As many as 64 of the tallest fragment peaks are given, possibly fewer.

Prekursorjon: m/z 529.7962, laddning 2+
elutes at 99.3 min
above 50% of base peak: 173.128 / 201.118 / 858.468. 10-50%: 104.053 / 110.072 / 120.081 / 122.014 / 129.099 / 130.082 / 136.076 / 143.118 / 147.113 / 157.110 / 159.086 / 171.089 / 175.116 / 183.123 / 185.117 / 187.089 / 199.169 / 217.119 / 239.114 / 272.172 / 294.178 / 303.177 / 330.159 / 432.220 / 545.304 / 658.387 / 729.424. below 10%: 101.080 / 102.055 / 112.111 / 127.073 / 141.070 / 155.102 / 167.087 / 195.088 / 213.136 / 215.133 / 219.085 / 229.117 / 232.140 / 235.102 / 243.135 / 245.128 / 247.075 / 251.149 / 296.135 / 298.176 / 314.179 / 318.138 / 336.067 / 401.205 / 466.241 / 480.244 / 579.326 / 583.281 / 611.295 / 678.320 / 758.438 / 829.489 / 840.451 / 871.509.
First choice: SIEALLEAGR
Chance of being right: 99%
Modified residues: none
Calculated monoisotopic mass: 1057.5768 Da
Matched intensity: 30%
Backbone bonds with an ion: 7 of 9
Measured neutral mass: 1057.578 Da
Order not shown by the fragments: S1-I2, G9-R10
Interpreted peaks: 102.055 is imm E | 173.128 is a2 | 232.140 is y2 | 303.177 is y3 | 401.205 is b4 | 432.220 is y4 | 545.304 is y5 | 658.387 is y6 | 729.424 is y7 | 840.451 is y8-18 | 858.468 is y8

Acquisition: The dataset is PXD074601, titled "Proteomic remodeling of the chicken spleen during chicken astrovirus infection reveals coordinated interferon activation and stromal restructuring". Sample from Gallus gallus. Recorded for this sample: strain: specific-pathogen-free White Leghorn; material: spleen; time: 4 days post-infection. Protease for the digest: trypsin. Instrument used: Q Exactive.